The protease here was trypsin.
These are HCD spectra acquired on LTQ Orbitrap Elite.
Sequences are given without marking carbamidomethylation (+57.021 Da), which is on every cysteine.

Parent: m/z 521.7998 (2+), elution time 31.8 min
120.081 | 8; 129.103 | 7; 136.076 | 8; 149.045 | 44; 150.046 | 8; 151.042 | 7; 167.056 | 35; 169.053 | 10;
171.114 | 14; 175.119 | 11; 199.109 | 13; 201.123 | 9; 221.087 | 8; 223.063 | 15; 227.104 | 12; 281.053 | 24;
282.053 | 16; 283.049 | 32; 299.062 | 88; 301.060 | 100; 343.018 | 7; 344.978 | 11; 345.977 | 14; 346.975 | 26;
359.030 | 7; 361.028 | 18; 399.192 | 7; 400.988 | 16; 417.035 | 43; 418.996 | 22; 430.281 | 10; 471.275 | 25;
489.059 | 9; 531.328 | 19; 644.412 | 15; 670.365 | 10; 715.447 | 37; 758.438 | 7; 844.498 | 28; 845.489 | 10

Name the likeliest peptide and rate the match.
TPEAITALAR (high)

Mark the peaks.
171.114 a2
175.119 y1
199.109 b2
399.192 b4
430.281 y4
471.275 y9^2
531.328 y5
644.412 y6
715.447 y7
844.498 y8

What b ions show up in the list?
b2 and b4.

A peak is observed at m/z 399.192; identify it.
The annotation at m/z 399.192 is b4, which stands for the first 4 residues (TPEA), charge 1+.

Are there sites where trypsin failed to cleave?
Zero.

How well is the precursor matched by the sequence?
With a calculated m/z of 521.7982, the error comes to +3.1 ppm.